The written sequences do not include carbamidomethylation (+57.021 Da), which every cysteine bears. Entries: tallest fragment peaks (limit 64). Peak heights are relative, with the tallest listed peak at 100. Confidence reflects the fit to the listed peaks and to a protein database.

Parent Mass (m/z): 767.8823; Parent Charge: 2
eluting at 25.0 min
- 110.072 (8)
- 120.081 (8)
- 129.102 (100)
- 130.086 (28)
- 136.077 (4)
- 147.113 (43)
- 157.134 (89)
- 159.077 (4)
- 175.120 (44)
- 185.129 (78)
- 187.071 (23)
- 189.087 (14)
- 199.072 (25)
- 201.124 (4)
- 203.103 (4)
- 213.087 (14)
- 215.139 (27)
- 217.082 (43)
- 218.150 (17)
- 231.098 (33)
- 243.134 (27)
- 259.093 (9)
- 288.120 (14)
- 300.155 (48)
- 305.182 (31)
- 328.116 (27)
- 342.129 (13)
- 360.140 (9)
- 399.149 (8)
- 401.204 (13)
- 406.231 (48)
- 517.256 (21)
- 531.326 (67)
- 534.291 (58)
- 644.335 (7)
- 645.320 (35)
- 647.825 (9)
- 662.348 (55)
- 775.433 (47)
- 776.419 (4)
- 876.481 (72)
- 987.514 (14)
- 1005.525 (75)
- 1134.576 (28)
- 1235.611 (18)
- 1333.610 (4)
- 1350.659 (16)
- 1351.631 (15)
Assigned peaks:
  129.102 y1-H2O
  130.086 y1-NH3
  147.113 y1
  157.134 a2
  159.077 int SA
  185.129 b2
  187.071 int AD
  189.087 int TS
  199.072 int DT-H2O
  201.124 y2-NH3
  203.103 int TE-CO
  213.087 int TE-H2O
  215.139 int TL
  217.082 int DT
  218.150 y2
  231.098 int TE
  259.093 int EE
  288.120 int ADT
  300.155 b3
  305.182 y3
  342.129 int TEE-H2O
  360.140 int TEE
  401.204 b4
  406.231 y4
  534.291 y5
  644.335 y6-H2O
  645.320 y6-NH3
  662.348 y6
  775.433 y7
  876.481 y8
  987.514 y9-H2O
  1005.525 y9
  1134.576 y10
  1235.611 y11
  1333.610 y12-NH3
Rank 1: LADTEETLQQTSAK (near certain)
Molecular formula: C63H107N17O27
Intensity explained: 82%
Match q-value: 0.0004
Order taken from the database: L1-A2

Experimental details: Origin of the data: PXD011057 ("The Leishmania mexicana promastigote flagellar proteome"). This sample is of Leishmania mexicana MHOM/GT/2001/U1103 origin. Calcium shock and shearing, sucrose gradient centrifugation, 1% octylglucoside soluble/insoluble split; SDS-PAGE lanes cut into eight gel slices, TCEP/iodoacetamide, PNGase F deglycosylation, trypsin digestion, C18 desalting; Ultimate 3000 RSLCnano coupled to Q Exactive Orbitrap. Conditions of this sample: run type: fraction series; time: promastigote stage; material: deflagellated cell bodies; extract: detergent-soluble (1% octylglucoside supernatant); fraction: gel slice 3. enzyme=trypsin. The instrument was Q Exactive.